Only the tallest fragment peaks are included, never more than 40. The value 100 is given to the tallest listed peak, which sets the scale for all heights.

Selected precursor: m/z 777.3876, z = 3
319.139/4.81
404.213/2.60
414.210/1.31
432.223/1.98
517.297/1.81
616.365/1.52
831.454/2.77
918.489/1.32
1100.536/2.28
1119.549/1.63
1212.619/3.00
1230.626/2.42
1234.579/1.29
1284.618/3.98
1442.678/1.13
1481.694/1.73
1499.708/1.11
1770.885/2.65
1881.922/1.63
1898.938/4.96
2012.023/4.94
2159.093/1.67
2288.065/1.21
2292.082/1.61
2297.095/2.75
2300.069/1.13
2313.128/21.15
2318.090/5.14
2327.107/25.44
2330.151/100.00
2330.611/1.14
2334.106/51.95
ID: NGFIQSLKDD[Dehydrated]PSQSTNVLGEAK (long shot) or NGFIQSLKD[Dehydrated]DPSQSTNVLGEAK (long shot) or NGFIQS[Dehydrated]LKDDPSQSTNVLGEAK (long shot)
Organism: Staphylococcus aureus | Measured neutral mass: 2329.141 Da
What each peak is for the first candidate: y4 = 404.21, y5 = 517.30, y6 = 616.37, y8 = 831.45, y9 = 918.49, y12 = 1230.63, y14 = 1442.68, y17 = 1770.89, y18 = 1898.94, y19 = 2012.02, y20 = 2159.09, b3 = 319.14, b4 = 432.22, b10 = 1100.54, b12 = 1284.62, b14 = 1499.71, y12-H2O = 1212.62, y18-NH3 = 1881.92, b4-H2O = 414.21, b14-H2O = 1481.69, parent = 2330.15

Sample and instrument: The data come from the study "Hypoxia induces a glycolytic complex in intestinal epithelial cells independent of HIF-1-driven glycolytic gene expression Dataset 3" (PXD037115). The sample under study is from Homo sapiens. Conditions of this sample: strain: Caco-2; material: cells. Proteins were subjected to digestion with trypsin. Instrument for these spectra: Q Exactive. Fragment m/z values are singly charged equivalents where a charge could be assigned, and as recorded otherwise.